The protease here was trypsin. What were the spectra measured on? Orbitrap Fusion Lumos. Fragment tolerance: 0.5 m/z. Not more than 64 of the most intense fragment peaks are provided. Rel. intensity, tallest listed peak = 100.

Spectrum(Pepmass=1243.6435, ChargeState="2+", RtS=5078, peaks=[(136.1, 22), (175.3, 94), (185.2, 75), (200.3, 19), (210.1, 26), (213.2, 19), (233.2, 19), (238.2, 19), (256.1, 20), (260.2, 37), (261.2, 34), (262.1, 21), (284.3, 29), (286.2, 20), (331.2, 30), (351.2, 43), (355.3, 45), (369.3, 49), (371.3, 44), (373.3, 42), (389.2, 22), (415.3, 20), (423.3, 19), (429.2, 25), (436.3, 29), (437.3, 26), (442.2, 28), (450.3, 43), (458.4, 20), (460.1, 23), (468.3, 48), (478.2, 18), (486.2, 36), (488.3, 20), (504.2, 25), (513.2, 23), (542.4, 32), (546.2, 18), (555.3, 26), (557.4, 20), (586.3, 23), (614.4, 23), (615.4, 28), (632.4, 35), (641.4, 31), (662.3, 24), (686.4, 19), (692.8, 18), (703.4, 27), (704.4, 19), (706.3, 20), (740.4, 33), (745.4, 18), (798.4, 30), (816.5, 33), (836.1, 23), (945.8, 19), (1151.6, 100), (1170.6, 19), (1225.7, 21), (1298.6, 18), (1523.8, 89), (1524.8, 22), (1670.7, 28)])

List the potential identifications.
IATTVMQAFPGAFPNAEVVGNPVR
Reliability: confident

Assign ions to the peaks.
y1 = 175.3, y3 = 371.3, y5 = 542.4, y6 = 641.4, y7 = 740.4, y11 = 1151.6, y12 = 1298.6, y15 = 1523.8, y16 = 1670.7, y16^2 = 836.1, b2 = 185.2, b3 = 286.2, b5 = 486.2, b7 = 745.4, b8 = 816.5, y2-H2O = 256.1, b4-H2O = 369.3, b5-H2O = 468.3, b8-H2O = 798.4, b12-H2O = 1170.6, a5 = 458.4, y15 M+1 = 1524.8

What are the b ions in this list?
b2, b3, b5, b7 and b8.

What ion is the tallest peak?
Ion y11 is the peak at m/z 1151.6: the last 11 residues (PNAEVVGNPVR), charge 1+.